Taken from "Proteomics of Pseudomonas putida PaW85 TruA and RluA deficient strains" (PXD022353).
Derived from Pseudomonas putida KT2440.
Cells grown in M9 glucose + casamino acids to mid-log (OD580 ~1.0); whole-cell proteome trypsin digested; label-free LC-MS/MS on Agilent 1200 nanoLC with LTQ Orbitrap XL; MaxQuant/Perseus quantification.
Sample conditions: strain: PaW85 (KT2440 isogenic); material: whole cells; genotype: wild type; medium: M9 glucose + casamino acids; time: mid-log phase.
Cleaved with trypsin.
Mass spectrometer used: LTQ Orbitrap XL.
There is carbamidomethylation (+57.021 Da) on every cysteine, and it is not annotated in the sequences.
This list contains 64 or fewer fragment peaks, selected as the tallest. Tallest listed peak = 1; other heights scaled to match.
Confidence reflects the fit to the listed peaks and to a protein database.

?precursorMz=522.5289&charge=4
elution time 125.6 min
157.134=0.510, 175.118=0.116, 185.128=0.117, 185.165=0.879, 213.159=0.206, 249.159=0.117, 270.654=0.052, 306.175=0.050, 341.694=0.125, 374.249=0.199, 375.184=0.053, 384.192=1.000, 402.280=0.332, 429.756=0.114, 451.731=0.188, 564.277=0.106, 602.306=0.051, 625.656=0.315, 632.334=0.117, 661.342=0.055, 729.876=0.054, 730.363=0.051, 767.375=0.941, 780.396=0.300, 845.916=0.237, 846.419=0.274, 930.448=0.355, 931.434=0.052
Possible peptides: {"LVALMTHFAVEDKDDVRK": "90%"}
Modifications: none
Molecular formula: C92H151N25O28S
Monoisotopic mass: 2086.0881 Da
Error: -0.8 ppm
Explained intensity: 44%
Backbone bonds with an ion: 8 of 17
From protein: Broad specificity amino-acid racemase (alr, Q88GJ9)
Residues: 199-216
Protein's organism: Pseudomonas putida
Precursor neutral mass: 2086.086 Da
Order taken from the database: L1-V2, F8-K13, V16-K18
Identified fragments:
402.280 → y3
632.334 → y5
661.342 → y11++
729.876 → y12++
780.396 → y13++
845.916 → y14++
564.277 → y14+++
451.731 → y15++++
625.656 → y16+++
213.159 → b2
185.165 → a2
846.419 → y14++ M+1